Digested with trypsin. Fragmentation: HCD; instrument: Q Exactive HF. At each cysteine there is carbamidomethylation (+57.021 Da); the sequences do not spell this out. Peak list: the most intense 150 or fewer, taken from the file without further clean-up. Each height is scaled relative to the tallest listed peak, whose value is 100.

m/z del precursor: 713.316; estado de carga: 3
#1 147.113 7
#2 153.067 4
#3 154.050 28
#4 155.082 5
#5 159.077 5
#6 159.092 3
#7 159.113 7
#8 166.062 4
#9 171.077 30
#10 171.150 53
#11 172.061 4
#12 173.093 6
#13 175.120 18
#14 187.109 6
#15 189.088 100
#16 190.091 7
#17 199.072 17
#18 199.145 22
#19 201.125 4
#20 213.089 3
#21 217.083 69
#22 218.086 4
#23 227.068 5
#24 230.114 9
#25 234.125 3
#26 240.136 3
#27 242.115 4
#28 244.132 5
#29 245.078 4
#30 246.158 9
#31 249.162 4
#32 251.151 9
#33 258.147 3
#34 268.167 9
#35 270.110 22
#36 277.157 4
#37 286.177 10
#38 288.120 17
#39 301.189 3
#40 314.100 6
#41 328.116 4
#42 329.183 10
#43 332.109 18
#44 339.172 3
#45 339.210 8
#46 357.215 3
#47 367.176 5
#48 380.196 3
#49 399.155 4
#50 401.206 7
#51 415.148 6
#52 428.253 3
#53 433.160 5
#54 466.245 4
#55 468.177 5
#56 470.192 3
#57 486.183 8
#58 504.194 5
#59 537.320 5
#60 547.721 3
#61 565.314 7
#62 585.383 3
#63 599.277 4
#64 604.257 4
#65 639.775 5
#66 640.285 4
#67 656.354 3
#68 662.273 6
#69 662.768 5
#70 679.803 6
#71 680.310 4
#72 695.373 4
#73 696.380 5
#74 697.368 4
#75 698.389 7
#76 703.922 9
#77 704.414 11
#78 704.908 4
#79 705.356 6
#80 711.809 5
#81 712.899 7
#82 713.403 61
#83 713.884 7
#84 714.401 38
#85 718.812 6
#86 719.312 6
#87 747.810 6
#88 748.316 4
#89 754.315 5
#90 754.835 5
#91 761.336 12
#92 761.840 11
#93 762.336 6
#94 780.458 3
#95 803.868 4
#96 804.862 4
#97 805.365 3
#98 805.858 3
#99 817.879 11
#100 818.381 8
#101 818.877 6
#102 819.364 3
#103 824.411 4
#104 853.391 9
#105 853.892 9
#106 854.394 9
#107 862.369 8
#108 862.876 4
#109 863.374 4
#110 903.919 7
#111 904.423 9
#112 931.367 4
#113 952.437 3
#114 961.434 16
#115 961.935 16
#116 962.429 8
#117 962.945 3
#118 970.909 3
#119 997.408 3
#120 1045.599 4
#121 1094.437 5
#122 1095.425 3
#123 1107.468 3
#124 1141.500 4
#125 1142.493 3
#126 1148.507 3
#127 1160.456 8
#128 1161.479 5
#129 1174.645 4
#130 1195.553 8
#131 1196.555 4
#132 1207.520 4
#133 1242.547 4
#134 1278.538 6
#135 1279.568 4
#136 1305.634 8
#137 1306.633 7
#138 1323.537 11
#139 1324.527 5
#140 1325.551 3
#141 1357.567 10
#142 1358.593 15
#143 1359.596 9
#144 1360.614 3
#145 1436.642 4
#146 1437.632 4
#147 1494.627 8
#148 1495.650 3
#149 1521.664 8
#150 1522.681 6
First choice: SEDTALYYCARPRGNYAM
Chance of being right: 0.90
Monoisotopic mass: 2136.9357 Da
Bond coverage: 7 of 17
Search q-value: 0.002
Fragment ions: 189.088: a2+ | 217.083: b2+ | 270.110: int(DTA-H2O) | 332.109: b3+ | 199.072: b2-H2O+ | 288.120: int(DTA) | 961.434: y16++ | 961.935: y16++ M+1 | 1358.593: y11+ | 761.336: y12++ | 761.840: y12++ M+1 | 817.879: y13++ | 286.177: int(TAL) | 853.892: y14++ M+1 | 854.394: y14++ M+2 | 1359.596: y11+ M+1 | 853.391: y14++ | 904.423: y15++ M+1 | 818.381: y13++ M+1 | 1521.664: y12+ | 486.183: b5-H2O+ | 1195.553: y10+ | 962.429: y16++ M+2 | 903.919: y15++ | 190.091: a2+ M+1 | 762.336: y12++ M+2 | 818.877: y13++ M+2 | 679.803: y11++ | 415.148: b4-H2O+ | 314.100: b3-H2O+ | 433.160: b4+ | 504.194: b5+ | 218.086: b2+ M+1 | 680.310: y11++ M+1 | 1196.555: y10+ M+1 | 599.277: b6-H2O+ | 952.437: y16-H2O++